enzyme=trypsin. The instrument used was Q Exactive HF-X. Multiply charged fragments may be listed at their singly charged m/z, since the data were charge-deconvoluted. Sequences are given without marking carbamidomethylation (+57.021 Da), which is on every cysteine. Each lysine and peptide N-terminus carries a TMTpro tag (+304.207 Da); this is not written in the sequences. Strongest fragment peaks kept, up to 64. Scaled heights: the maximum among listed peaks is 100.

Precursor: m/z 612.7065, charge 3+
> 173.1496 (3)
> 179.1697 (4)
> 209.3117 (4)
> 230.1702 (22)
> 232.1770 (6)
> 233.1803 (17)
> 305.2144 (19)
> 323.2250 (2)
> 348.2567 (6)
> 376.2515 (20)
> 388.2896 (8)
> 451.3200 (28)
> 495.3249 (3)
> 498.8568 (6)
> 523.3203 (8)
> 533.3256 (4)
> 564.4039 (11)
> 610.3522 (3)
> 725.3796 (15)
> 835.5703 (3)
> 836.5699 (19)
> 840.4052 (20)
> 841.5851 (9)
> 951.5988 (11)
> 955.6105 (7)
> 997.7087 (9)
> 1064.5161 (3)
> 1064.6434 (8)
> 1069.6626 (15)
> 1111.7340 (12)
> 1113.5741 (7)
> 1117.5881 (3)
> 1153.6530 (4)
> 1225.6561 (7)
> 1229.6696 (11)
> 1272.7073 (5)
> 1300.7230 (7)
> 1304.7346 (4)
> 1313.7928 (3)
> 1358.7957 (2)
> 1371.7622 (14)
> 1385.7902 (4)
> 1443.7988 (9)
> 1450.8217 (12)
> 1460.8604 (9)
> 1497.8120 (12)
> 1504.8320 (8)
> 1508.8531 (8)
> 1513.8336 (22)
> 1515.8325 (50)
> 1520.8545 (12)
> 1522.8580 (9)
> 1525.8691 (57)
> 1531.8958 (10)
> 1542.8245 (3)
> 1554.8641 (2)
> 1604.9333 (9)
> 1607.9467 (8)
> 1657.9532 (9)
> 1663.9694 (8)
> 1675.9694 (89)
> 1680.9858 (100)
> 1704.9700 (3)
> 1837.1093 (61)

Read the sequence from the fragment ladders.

The precursor's neutral mass is 1835.098 Da, given m/z 612.7065 and charge 3+.

With water plus a proton (19.018) as the starting point, the y ladder from the C-terminus reads:
y1 451.3200: +432.3022 = K(+304.21)
y2 564.4039: +113.0839 = L/I
y4 1111.7340: +547.3301 = a mass that would fit D + K(+304.21)
y6 1313.7928: +202.0588 = a mass that would fit A + M, or D + S
y7 1460.8604: +147.0676 = F
Step from the last y ion to MH+: 375.24 = A with the terminal +304.21

b ions in order from the N-terminus, measured from a proton (1.007):
b1 376.2515: +375.2442 = A with the terminal +304.21
b2 523.3203: +147.0688 = F
b3 610.3522: +87.0319 = S
b4 725.3796: +115.0274 = D
b5 840.4052: +115.0256 = D
b6 1272.7073: +432.3021 = K(+304.21)
b7 1385.7902: +113.0829 = L/I
MH+ less water exceeds the last b ion by 432.30, corresponding to K(+304.21)

Match = AFSDDKLK, mass (calc.) = 1835.097 Da. These steps cannot tell L from I.

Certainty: confident
Ion assignments: whole tag at 305.2144 | a1 at 348.2567 | b1 at 376.2515 | y1 at 451.3200 | a2 at 495.3249 | y3^2 at 498.8568 | b2 at 523.3203 | y2 at 564.4039 | b3 at 610.3522 | b4 at 725.3796 | b5 at 840.4052 | y4 at 1111.7340 | b6 at 1272.7073 | y6 at 1313.7928 | b7 at 1385.7902 | y7 at 1460.8604